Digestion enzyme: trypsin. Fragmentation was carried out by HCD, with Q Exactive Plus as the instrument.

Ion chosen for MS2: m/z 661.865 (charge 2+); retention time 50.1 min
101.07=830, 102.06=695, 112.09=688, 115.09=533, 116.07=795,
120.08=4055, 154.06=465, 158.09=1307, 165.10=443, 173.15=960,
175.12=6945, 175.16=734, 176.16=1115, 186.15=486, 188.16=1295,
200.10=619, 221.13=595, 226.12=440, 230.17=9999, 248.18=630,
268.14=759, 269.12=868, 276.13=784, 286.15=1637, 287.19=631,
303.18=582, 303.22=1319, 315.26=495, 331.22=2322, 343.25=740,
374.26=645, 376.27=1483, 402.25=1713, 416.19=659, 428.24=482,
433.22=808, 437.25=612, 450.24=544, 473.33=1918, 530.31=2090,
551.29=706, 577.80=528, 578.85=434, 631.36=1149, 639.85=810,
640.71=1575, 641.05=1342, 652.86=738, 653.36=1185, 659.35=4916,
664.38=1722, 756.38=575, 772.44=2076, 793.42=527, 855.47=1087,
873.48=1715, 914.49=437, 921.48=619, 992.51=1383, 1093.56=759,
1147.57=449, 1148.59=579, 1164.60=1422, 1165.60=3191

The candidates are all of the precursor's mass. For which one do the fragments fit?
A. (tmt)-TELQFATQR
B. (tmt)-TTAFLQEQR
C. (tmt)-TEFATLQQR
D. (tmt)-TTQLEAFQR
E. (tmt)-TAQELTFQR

Candidate E, (tmt)-TAQELTFQR.

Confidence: near certain, 99%
Fragment ions: whole tag (230.17), y1 (175.12), b4 (659.35), immonium F (120.08), b1 (331.22), b3 (530.31), b5 (772.44), y5 (664.38), b6 (873.48), b2 (402.25), y2-NH3 (286.15), y8 (992.51), a1 (303.22), y1-NH3 (158.09), a4 (631.36), b6-H2O (855.47), immonium Q (101.07), y3-NH3 (433.22), int(FQ) (276.13), p-H2O^2 (652.86), y4 (551.29), immonium E (102.06), immonium R-NH3 (112.09), a2 (374.26), int(AQ) (200.10), y7 (921.48), y2 (303.18), y3 (450.24), y6 (793.42)